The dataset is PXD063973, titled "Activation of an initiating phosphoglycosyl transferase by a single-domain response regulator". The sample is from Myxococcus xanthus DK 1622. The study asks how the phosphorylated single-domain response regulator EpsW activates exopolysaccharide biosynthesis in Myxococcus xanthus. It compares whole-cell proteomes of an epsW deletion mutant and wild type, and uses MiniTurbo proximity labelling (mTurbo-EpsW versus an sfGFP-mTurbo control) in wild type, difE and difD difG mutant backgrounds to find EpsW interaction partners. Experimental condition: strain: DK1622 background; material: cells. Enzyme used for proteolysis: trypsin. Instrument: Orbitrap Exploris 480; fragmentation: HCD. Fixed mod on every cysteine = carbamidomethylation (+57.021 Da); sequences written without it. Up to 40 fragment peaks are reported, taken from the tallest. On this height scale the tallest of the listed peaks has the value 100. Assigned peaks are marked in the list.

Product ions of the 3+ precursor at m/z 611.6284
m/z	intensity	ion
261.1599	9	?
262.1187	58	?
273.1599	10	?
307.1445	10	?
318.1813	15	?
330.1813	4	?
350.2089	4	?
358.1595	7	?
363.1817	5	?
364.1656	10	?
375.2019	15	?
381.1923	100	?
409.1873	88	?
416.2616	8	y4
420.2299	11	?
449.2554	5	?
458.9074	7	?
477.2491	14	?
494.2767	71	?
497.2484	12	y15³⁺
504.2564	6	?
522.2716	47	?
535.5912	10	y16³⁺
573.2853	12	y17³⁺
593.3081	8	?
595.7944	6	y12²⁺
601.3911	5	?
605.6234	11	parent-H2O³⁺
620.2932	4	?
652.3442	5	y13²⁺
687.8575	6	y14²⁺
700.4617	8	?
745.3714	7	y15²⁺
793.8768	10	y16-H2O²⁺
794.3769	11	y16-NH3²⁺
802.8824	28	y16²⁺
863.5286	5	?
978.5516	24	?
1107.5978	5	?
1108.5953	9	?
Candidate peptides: {"DIDDAISVLPAGPDGALR with a calcium ion in place of two protons (+37.947 Da); the site is not settled": 0.40}
Measured neutral mass: 1831.863 Da